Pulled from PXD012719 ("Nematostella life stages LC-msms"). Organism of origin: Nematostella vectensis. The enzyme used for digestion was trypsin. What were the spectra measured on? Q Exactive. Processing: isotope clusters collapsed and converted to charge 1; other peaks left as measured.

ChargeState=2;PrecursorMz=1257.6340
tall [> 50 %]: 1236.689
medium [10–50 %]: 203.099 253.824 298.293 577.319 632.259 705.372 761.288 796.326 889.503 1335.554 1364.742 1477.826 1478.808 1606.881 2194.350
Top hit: YIDSDSNLELQALYALQSLTEK
Match confidence: strong
Chemical formula: C111H176N26O40
Bonds covered: 7 of 21
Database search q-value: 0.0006
Organism: Nematostella vectensis
Order taken from the database: Y1-L8, A12-Y14, A15-L16, S18-K22
Peak identities:
mz,ion
577.319,y5
705.372,y6
889.503,y8
1236.689,y11
1364.742,y12
1477.826,y13
1606.881,y14